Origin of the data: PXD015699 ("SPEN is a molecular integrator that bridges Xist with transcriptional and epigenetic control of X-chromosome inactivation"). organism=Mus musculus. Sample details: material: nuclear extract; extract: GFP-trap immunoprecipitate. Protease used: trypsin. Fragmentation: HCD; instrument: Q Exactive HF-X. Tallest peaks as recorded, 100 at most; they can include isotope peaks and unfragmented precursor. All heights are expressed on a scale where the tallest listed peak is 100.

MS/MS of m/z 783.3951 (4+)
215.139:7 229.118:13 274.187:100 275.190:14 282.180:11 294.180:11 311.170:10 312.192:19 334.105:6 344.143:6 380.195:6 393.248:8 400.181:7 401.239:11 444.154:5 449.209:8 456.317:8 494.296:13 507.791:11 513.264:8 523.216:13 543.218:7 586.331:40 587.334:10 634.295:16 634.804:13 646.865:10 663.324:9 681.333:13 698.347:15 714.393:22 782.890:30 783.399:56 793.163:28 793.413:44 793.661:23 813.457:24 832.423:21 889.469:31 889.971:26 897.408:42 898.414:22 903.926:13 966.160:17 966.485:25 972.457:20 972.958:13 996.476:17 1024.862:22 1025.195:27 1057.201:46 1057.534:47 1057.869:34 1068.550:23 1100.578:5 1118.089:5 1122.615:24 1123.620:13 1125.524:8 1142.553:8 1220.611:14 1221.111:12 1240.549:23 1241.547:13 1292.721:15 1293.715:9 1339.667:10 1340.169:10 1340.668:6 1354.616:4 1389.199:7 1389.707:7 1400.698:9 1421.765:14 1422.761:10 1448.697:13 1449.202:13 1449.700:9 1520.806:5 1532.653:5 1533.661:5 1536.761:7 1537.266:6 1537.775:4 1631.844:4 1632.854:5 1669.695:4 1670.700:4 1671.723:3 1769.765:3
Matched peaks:
a(2) 215.14
int. VED 344.14
b(3) 380.20
b(8)++ 449.21
y(4) 494.30
y(12)++ 646.87
b(6)-H2O 663.32
b(6) 681.33
precursor++++ 783.40
y(16)++ 889.47
y(16)++ iso1 889.97
b(8) 897.41
b(8) iso1 898.41
b(9) 996.48
y(10) 1122.62
y(10) iso1 1123.62
b(10) 1125.52
b(11) 1240.55
b(11) iso1 1241.55
y(12) 1292.72
y(12) iso1 1293.72
y(13) 1421.77
y(13) iso1 1422.76
Rank 1: ELHGPFSEVEDLEQVEGISGKQVESFLK (confidence 90%)
Mods: none; Calculated mass: 3129.5506 Da; Mass error: +0.2 ppm; Share of listed intensity explained: 28%; Source protein: Kinesin-like protein KIF22 (Kif22, Q3V300); Protein positions: 618-645; Species: Mus musculus; Precursor neutral mass: 3129.551 Da